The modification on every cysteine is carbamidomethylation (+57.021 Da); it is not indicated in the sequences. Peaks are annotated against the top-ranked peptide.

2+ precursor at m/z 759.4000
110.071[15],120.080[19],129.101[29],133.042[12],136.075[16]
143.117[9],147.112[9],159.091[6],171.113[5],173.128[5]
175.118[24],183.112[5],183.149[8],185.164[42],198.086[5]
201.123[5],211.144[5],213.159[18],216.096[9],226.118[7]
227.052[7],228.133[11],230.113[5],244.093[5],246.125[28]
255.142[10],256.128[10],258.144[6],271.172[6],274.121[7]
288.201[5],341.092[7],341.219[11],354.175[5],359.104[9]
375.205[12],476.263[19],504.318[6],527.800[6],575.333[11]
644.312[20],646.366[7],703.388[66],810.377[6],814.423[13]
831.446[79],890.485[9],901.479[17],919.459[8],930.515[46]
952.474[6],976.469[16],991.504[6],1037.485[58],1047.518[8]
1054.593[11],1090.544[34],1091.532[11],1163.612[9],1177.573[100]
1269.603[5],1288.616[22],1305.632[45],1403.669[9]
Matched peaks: 175.118 = y1; 288.201 = y2; 476.263 = y4; 575.333 = y5; 646.366 = y6; 703.388 = y7; 831.446 = y8; 930.515 = y9; 1090.544 = y10; 1177.573 = y11; 1305.632 = y12; 213.159 = b2; 341.219 = b3; 271.172 = y2-NH3; 814.423 = y8-NH3; 1288.616 = y12-NH3; 644.312 = y12-H2O²⁺; 185.164 = a2; 143.117 = internal AV-CO; 171.113 = internal AV; 198.086 = internal QS-H2O; 216.096 = internal QS; 228.133 = internal VQ; 133.042 = immonium C(cam)
Rank 1: LVQSCVQGAVGMLR
Match confidence: very high, 99%
Precursor error: +0.0 ppm
Matched intensity: 59%
Bond coverage: 11 of 13
Protein match: E3 ubiquitin-protein ligase RNF213 (Rnf213, E9Q555)
Position in protein: 3480-3493

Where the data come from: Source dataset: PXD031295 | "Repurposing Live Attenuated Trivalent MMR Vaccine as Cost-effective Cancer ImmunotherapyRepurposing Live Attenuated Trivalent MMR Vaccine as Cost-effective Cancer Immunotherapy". Taxonomy: Mus musculus. Conditions of this sample: strain: Hepa 1-6 syngeneic tumor; material: tumor tissue, formalin-fixed paraffin-embedded. The protein sample was treated with trypsin for digestion. The spectra were recorded on Orbitrap Exploris 480.